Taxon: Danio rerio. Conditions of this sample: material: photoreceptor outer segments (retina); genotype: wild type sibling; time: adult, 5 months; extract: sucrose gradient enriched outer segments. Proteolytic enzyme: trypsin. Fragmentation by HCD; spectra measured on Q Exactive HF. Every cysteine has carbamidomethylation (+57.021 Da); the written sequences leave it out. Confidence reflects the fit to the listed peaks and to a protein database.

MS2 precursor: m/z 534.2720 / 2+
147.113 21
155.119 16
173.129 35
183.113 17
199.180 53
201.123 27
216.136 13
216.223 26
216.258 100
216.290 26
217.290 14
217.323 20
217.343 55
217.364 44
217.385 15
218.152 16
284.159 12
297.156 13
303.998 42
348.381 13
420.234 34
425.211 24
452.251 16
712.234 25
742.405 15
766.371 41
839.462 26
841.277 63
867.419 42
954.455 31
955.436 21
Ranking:
1. LSTGQEYAAK, fair, 65%
2. ISTGQEYAAK, speculative, 35%
The sequence fits with Ile and with Leu.
Peak annotations (best match): y(1) 147.113, a(2) 173.129, b(2)-18 183.113, b(2) 201.123, y(2) 218.152, b(3)-18 284.159, y(8)-18^2+ 425.211, y(4) 452.251, y(7) 766.371, y(8) 867.419, y(9) 954.455